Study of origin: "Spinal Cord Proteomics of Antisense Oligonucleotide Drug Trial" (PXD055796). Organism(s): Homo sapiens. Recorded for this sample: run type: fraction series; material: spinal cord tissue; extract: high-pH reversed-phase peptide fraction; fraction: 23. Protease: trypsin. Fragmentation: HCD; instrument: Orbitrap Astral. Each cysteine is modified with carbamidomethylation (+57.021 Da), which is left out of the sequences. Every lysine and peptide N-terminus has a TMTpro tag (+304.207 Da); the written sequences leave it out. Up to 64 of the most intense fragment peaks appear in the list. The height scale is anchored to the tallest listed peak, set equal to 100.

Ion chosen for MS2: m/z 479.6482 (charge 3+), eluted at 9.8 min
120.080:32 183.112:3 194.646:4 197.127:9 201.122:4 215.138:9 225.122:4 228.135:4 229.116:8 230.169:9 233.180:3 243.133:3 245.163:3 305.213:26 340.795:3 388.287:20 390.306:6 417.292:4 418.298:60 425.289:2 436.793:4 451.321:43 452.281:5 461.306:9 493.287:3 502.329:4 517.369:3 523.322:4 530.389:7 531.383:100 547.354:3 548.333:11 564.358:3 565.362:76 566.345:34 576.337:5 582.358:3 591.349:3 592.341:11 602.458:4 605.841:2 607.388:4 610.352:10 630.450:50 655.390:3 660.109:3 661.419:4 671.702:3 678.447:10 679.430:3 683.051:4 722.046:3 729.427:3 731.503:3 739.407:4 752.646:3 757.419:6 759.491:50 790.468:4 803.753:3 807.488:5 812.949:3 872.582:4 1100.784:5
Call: LLVELNK - likely; alternatively ILVEINK - unlikely
Fragment assignments under the best match:
451.321 y1 +K
565.362 y2 +N
678.447 y3 +L
807.488 y4 +E
418.298 b1 +L
531.383 b2 +L
630.450 b3 +V
759.491 b4 +E
872.582 b5 +L
547.354 y2-H2O
548.333 y2-NH3
661.419 y3-NH3
790.468 y4-NH3
390.306 a1
602.458 a3
731.503 a4
201.122 int VE-CO
215.138 int EL-CO
225.122 int EL-H2O
228.135 int LN
229.116 int VE
243.133 int EL
305.213 cleaved tag